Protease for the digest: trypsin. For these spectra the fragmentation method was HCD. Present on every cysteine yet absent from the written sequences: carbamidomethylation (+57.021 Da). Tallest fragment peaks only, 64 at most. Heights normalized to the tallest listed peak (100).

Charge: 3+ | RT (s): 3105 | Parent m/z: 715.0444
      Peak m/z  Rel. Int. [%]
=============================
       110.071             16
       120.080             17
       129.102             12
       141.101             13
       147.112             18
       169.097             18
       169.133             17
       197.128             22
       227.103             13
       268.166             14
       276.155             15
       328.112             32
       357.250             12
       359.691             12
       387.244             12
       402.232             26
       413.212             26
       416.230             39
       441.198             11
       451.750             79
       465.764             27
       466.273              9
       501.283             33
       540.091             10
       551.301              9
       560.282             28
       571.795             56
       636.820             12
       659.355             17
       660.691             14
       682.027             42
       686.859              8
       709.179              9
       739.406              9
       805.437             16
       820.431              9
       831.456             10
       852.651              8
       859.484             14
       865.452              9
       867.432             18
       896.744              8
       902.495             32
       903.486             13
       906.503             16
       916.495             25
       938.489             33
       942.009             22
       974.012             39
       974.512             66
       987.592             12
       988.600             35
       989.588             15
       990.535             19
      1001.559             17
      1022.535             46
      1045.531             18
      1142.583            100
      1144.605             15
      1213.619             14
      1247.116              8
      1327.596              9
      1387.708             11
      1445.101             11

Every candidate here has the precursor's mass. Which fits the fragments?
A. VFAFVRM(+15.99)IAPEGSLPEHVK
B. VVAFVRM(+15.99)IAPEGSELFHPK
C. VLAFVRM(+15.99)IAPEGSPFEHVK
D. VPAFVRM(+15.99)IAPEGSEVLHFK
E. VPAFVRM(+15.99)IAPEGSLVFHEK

Option E.

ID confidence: 90%
Marked peaks: 110.07: immonium H, 120.08: immonium F, 129.10: y1-H2O, 141.10: internal-PA-CO, 147.11: y1, 169.10: internal-PA, 169.13: a2, 197.13: b2, 227.10: internal-PE, 268.17: b3, 276.16: y2, 413.21: y3, 465.76: b8^2+, 501.28: b9^2+, 560.28: y4, 571.80: y10^2+, 659.36: y5, 682.03: y18^3+, 916.50: y8, 938.49: y16^2+, 942.01: y17-CH4SO^2+, 974.01: y17^2+, 974.51: y17^2+ M+1, 990.54: y18-CH4SO^2+, 1001.56: b9, 1022.54: y18^2+, 1045.53: y9, 1142.58: y10, 1213.62: y11